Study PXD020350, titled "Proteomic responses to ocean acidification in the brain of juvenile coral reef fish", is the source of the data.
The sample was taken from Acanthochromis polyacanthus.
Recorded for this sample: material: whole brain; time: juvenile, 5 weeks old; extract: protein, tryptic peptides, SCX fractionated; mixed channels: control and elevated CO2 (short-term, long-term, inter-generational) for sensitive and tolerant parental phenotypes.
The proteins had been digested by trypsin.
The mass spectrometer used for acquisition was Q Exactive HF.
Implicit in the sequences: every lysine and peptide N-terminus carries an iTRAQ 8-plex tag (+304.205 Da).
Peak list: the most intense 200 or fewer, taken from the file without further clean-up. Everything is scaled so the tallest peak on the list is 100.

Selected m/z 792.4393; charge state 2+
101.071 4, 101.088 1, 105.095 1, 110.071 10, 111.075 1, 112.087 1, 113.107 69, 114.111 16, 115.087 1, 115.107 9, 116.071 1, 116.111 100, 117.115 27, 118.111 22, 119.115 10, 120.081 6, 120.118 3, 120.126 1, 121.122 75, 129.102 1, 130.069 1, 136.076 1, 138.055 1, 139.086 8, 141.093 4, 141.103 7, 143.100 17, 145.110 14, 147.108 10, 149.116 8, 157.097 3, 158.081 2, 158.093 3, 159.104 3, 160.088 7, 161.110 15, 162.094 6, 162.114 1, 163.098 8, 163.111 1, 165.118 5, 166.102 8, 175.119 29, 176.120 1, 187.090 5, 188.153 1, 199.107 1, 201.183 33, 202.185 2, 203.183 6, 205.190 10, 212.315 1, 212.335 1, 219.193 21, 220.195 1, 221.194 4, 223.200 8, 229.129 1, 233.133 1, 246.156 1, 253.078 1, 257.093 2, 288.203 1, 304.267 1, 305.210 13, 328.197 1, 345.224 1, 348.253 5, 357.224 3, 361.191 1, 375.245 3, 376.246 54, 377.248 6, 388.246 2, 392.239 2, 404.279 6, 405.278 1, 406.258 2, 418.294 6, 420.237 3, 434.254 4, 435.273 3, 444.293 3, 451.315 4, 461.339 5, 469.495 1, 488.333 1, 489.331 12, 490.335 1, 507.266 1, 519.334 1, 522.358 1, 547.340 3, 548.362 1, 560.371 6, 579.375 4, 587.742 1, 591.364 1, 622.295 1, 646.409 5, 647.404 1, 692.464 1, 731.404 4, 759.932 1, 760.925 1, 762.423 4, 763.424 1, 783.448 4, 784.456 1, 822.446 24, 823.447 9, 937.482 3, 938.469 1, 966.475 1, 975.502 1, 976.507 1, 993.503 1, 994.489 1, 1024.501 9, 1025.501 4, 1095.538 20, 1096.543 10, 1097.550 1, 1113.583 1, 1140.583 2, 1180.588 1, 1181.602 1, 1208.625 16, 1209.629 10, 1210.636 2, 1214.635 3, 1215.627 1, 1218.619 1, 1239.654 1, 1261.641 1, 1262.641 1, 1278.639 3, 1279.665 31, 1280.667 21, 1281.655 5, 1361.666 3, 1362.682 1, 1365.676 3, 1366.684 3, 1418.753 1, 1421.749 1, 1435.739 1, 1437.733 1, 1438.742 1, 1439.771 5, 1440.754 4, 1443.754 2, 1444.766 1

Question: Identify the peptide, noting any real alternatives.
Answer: AIASDGSSFVVAR
Confidence: 99%

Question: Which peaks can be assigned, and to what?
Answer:
y1	175.119
y2	246.156
y3	345.224
y4	444.293
y5	591.364
y8	822.446
y9	937.482
y10	1024.501
y11	1095.538
y12	1208.625
b1	376.246
b2	489.331
b3	560.371
b4	647.404
b5	762.423
b8	993.503
b9	1140.583
b10	1239.654
y1-NH3	158.093
y2-NH3	229.129
y3-NH3	328.197
b8-H2O	975.502
a1	348.253
a2	461.339
imm. R-NH3	112.087
intact tag	305.210
reporter ion	113.107
reporter ion	114.111
reporter ion	115.107
reporter ion	116.111
reporter ion	117.115
reporter ion	118.111
reporter ion	119.115
reporter ion	120.118
reporter ion	121.122
y1 13C	176.120
b1 13C	377.248
b2 13C	490.335
b5 13C	763.424
y8 13C	823.447
b8-H2O 13C	976.507
y10 13C	1025.501
y11 13C	1096.543
y11 13C2	1097.550
y12 13C	1209.629
y12 13C2	1210.636

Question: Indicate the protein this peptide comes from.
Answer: Golgi-associated plant pathogenesis-related protein 1 (A0A3Q1H1A9), residues 122 to 134; number of other genes with the same peptide: 1.

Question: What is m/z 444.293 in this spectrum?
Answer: At m/z 444.293 the ion is y4, which denotes the last 4 residues (VVAR), charge 1+.